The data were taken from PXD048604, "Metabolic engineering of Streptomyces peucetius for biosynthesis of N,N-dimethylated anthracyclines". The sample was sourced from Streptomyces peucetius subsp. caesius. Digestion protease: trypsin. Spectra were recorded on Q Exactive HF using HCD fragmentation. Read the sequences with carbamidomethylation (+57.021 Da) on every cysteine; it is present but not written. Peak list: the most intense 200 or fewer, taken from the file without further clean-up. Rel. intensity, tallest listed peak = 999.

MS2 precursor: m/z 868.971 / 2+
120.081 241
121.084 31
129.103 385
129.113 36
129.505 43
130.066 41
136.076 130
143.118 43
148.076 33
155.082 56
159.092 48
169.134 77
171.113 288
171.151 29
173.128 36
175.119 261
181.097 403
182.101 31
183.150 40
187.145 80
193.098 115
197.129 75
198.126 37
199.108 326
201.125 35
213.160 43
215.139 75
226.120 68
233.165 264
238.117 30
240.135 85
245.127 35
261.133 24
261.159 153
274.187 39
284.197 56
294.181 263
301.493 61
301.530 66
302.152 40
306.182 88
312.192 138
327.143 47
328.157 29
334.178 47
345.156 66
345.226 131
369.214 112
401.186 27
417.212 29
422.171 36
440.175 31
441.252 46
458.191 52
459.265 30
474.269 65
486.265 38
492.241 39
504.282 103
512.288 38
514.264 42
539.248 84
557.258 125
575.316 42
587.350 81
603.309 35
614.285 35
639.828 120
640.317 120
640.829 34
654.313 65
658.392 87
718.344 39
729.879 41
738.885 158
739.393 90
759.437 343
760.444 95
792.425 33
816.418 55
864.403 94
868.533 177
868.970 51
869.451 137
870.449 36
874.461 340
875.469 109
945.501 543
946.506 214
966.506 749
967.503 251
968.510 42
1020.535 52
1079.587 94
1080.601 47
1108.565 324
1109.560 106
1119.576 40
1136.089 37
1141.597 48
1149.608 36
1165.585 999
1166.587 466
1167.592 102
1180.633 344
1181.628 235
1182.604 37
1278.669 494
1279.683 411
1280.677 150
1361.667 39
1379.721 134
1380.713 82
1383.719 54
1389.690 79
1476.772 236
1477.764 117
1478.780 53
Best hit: LFPTLGYADTALEAVR
How sure: 99%
Modifications: none; Molecular formula: C80H125N19O24; Matched intensity: 63%; Bonds covered: 14 of 15; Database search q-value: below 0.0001; Observed mass: 1735.927 Da
Peak identities: y(1) (175.119), y(2) (274.187), y(3) (345.226), y(4) (474.269), y(5) (587.350), y(6) (658.392), y(7) (759.437), y(8) (874.461), y(9) (945.501), y(10) (1108.565), y(11) (1165.585), y(12) (1278.669), y(13) (1379.721), y(14) (1476.772), y(14)^2+ (738.885), b(2) (261.159), b(4) (459.265), b(7) (792.425), y(14)-H2O^2+ (729.879), b(4)-H2O (441.252), a(2) (233.165), parent^2+ (868.970), internal-LG-CO (143.118), internal-LG (171.113), internal-PT-H2O (181.097), internal-TL-CO (187.145), internal-TL-H2O (197.129), internal-PT (199.108), internal-TL (215.139), internal-FP (245.127), internal-PTL-H2O (294.181), internal-PTL (312.192), internal-LGY (334.178), internal-PTLG (369.214), Imm-F (120.081), Imm-R (129.113), Imm-Y (136.076), Imm-F 13C (121.084), internal-PT-H2O 13C (182.101), y(14)^2+ 13C (739.393), y(7) 13C (760.444), y(8) 13C (875.469), y(9) 13C (946.506), y(10) 13C (1109.560), y(11) 13C (1166.587), y(11) 13C2 (1167.592), y(12) 13C (1279.683), y(12) 13C2 (1280.677), y(13) 13C (1380.713), y(14) 13C (1477.764), y(14) 13C2 (1478.780)